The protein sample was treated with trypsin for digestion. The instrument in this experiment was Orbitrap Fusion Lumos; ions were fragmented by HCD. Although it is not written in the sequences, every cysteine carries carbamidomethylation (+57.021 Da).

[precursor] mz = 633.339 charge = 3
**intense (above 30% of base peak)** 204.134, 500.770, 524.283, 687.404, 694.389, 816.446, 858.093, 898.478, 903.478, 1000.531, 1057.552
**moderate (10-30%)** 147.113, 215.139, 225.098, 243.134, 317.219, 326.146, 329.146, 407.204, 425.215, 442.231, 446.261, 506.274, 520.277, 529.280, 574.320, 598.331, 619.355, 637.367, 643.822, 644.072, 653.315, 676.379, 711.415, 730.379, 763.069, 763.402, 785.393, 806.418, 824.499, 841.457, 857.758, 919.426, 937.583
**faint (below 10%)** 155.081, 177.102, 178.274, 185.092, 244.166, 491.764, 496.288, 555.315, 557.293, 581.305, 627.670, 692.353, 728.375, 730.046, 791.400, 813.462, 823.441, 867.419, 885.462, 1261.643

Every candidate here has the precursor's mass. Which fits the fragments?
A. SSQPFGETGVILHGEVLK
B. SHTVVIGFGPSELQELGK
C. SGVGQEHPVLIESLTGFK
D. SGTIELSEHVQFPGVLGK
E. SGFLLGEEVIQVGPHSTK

Selected: B, SHTVVIGFGPSELQELGK. Count of matched b and y ions: 2 for A, 22 for B, 1 for C, 4 for D and 1 for E.

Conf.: 99%
Fragment annotation:
y1 +K: 147.113
y2 +G: 204.134
y3 +L: 317.219
y4 +E: 446.261
y5 +Q: 574.320
y6 +L: 687.404
y7 +E: 816.446
y8 +S: 903.478
y9 +P: 1000.531
y9++: 500.770
y10 +G: 1057.552
y10++: 529.280
y12 +GF: 1261.643
b2 +SH: 225.098
b3 +T: 326.146
b4 +V: 425.215
b5 +V: 524.283
b6 +I: 637.367
b7 +G: 694.389
b8 +F: 841.457
b9 +G: 898.478
b15++: 791.400
y5-NH3: 557.293
y8-H2O: 885.462
y9-H2O++: 491.764
y10-H2O++: 520.277
b4-H2O: 407.204
b5-H2O: 506.274
b6-H2O: 619.355
b7-H2O: 676.379
b8-H2O: 823.441
a5: 496.288
a8: 813.462
precursor-NH3+++: 627.670
int. GP: 155.081
int. PS: 185.092
int. EL-CO: 215.139
int. EL: 243.134